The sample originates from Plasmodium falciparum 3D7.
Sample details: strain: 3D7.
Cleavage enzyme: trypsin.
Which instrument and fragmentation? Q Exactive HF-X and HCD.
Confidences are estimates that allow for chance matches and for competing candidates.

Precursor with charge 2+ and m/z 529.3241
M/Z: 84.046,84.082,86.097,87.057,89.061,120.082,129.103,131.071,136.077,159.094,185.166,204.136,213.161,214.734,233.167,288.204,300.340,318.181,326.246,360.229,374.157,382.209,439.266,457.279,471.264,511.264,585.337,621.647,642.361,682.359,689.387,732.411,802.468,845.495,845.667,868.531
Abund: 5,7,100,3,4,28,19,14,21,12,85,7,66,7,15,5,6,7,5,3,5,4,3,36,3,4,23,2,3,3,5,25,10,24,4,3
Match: IVLFGAPGVGK
Confidence in the match: confident, 99%
Modified residues: none
Chemical formula: C51H84N12O12
Theoretical neutral mass: 1056.6332 Da
Species: Plasmodium falciparum
Fragment ions:
immonium L/I: 86.097
a(2): 185.166
b(2): 213.161
y(5): 457.279
immonium F: 120.082
y(8): 732.411
y(9): 845.495
y(7): 585.337
y(1)-H2O: 129.103
y(2): 204.136
immonium K-NH3: 84.082
LFG internal: 318.181
b(3): 326.246
y(4): 360.229